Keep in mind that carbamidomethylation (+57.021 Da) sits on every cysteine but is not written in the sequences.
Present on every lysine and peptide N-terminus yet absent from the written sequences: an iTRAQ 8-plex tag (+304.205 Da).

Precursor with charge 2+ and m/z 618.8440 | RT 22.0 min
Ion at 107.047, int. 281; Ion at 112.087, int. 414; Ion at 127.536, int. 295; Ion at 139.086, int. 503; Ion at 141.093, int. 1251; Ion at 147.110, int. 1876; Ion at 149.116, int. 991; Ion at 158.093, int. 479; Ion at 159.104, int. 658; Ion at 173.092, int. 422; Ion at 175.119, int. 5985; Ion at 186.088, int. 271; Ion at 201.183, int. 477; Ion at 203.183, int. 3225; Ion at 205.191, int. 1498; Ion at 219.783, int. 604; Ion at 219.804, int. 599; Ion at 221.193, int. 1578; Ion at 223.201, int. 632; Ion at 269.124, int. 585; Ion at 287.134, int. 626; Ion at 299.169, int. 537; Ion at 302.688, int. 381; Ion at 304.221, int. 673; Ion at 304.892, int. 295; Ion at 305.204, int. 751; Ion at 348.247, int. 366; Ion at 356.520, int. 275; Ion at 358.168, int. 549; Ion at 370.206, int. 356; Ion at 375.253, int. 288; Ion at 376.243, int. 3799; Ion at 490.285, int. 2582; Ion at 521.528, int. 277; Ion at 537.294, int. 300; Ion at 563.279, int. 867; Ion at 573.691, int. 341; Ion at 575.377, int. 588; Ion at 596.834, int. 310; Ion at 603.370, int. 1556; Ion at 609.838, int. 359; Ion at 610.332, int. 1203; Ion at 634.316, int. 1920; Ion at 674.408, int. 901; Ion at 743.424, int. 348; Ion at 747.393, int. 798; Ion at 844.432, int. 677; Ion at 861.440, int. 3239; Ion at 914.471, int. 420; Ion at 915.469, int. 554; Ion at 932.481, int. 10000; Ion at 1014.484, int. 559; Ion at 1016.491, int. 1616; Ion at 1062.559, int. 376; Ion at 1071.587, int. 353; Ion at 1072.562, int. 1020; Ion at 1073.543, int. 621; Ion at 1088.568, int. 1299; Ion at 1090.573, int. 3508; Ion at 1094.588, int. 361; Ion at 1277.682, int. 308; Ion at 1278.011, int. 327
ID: ANIASTAER
Estimated probability: 95%
Lower-ranked matches: none
Modifications: only the fixed ones
Molecular formula: C44[13C]7H89N16[15N]O18
Mass error: -3.4 ppm
Protein: glutamate carboxypeptidase II (C7M84_003149, A0A423TNU3)
Taxon: Penaeus vannamei
Annotation: [(175.119, "y1 +R"), (563.279, "y5"), (634.316, "y6 +A"), (747.393, "y7 +I"), (861.440, "y8 +N"), (376.243, "b1 +A"), (490.285, "b2 +N"), (603.370, "b3 +I"), (674.408, "b4 +A"), (1062.559, "b8"), (158.093, "y1-NH3"), (287.134, "y2-NH3"), (358.168, "y3-NH3"), (844.432, "y8-NH3"), (743.424, "b5-H2O"), (348.247, "a1"), (575.377, "a3"), (609.838, "prec-H2O^2+"), (610.332, "prec-NH3^2+"), (299.169, "internal NIA"), (112.087, "immonium R-NH3")]

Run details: The biological material was derived from Penaeus vannamei. Conditions of this sample: material: hepatopancreas; treatment: white spot syndrome virus infection; time: 12 h post infection. Peptides were produced with trypsin as the protease. The mass spectrometer used for acquisition was Q Exactive HF.